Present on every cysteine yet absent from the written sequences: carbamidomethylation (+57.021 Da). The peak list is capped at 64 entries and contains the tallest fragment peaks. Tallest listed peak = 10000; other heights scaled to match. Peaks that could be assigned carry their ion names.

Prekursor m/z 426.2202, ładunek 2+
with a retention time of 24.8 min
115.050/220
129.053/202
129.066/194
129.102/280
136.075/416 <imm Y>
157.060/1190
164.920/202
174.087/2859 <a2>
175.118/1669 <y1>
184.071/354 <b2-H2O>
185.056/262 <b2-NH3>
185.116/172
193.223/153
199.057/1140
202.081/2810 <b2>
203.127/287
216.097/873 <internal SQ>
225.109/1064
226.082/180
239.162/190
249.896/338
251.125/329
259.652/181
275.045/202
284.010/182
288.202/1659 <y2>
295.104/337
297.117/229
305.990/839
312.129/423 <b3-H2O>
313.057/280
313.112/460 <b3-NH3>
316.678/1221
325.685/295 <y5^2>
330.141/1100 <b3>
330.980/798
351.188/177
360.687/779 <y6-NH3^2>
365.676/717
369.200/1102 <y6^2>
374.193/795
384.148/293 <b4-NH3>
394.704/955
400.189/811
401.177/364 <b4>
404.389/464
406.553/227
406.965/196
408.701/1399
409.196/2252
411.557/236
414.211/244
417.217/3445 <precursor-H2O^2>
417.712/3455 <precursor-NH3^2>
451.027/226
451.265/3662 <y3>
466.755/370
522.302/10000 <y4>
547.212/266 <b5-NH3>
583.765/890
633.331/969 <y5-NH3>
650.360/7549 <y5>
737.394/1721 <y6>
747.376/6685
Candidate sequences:
1) NSQAYLR (firm)
Modifications: none
Chemical formula: C36H58N12O12
Monoisotopic mass: 850.4297 Da
Cleavages seen: 6 of 6

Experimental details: The sample was sourced from Homo sapiens. For digestion, trypsin was used. Fragmentation by HCD.